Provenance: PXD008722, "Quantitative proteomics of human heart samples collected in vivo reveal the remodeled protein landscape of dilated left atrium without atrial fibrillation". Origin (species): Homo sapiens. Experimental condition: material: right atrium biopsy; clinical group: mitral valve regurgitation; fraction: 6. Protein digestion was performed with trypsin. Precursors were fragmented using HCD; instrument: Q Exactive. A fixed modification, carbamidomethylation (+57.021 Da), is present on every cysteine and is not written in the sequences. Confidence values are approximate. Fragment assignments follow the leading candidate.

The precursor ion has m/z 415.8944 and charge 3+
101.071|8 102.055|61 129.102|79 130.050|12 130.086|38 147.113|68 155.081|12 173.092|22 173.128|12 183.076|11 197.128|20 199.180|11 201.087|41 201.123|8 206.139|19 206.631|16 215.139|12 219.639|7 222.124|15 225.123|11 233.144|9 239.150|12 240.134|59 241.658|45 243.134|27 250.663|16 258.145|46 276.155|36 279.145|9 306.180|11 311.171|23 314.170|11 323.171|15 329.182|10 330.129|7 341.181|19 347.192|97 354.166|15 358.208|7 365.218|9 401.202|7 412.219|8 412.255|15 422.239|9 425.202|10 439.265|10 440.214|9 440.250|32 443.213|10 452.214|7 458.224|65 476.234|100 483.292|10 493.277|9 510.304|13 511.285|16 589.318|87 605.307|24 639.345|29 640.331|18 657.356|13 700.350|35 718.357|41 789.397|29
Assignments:
147.113  y1
276.155  y2
347.192  y3
476.234  y4
589.318  y5
718.357  y6
789.397  y7
358.208  b3
657.356  b6
329.182  b6(2+)
129.102  y1-18
130.086  y1-17
258.145  y2-18
458.224  y4-18
700.350  y6-18
239.150  b2-18
240.134  b2-17
341.181  b3-17
439.265  b4-18
440.250  b4-17
510.304  b5-18
511.285  b5-17
639.345  b6-18
640.331  b6-17
101.071  a1
173.092  internal-AE-28
173.128  internal-TV-28
183.076  internal-AE-18
201.087  internal-AE
201.123  internal-TV
215.139  internal-EL-28
225.123  internal-EL-18
243.134  internal-EL
314.170  internal-AEL
330.129  internal-EAE
401.202  internal-TVAE
443.213  internal-AELE
102.055  imm. E
Peptide call: QKTVAELEAEK [0.99]
Chemical formula: C53H92N14O20; Precursor error: +0.1 ppm; Share of listed intensity explained: 77%; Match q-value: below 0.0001; Source protein: NAD(P) transhydrogenase, mitochondrial (NNT, Q13423); Order not shown by the fragments: Q1-T3